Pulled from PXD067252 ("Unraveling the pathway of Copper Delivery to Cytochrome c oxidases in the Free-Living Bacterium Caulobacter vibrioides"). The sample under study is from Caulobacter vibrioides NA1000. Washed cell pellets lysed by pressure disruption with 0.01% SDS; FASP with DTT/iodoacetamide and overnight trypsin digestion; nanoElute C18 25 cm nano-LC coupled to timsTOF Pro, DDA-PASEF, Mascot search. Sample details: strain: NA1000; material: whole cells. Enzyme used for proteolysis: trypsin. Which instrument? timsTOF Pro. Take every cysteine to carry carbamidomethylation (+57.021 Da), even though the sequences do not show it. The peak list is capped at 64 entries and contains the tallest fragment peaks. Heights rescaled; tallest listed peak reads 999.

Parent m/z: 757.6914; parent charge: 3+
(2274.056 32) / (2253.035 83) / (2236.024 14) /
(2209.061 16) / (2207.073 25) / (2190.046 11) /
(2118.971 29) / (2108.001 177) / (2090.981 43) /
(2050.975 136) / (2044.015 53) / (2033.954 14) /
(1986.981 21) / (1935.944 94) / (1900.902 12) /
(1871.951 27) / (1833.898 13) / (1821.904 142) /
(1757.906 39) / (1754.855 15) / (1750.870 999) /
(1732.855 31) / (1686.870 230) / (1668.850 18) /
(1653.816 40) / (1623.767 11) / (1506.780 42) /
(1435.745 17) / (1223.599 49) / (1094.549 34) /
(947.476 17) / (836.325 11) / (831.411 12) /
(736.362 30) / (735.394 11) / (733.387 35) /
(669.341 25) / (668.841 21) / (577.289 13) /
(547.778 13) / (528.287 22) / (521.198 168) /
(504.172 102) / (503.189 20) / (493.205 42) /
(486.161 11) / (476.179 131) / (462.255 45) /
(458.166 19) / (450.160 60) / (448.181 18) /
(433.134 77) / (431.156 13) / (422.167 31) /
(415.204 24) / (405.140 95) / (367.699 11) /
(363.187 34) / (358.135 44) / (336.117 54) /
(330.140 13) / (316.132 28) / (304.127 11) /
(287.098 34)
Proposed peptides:
  YGDNAPM(+15.99)AVIEFVDRDVSEK	high, 99%
Precursor error: -0.1 ppm; Intensity explained: 82%; Backbone bonds with an ion: 16 of 19; Source protein: Large ribosomal subunit protein bL17 (rplQ, B8H4G0); Observed mass: 2270.052 Da
Explained peaks: 1750.870 y15, 1686.870 y15-64, 2108.001 y19, 521.198 b5, 1821.904 y16, 2050.975 y18, 504.172 b5-17, 1935.944 y17, 433.134 b4-17, 450.160 b4, 336.117 b3, 1223.599 y10, 462.255 y4, 358.135 internal GDNA, 2090.981 y19-17, 1506.780 y13, 493.205 a5, 1653.816 y14, 1757.906 y16-64, 733.387 y6, 1094.549 y9, 287.098 internal GDN, 363.187 y3, 422.167 a4, 1732.855 y15-18, 736.362 precursor-64(3+), 316.132 internal APM(+15.99), 1871.951 y17-64, 669.341 y11(2+) M+1, 415.204 internal PM(+15.99)AV, 528.287 internal PM(+15.99)AVI, 668.841 y11(2+), 1986.981 y18-64, 503.189 b5-18, 1435.745 y12, 947.476 y8, 2033.954 y18-17, 547.778 y9(2+), 577.289 y5, 836.325 b8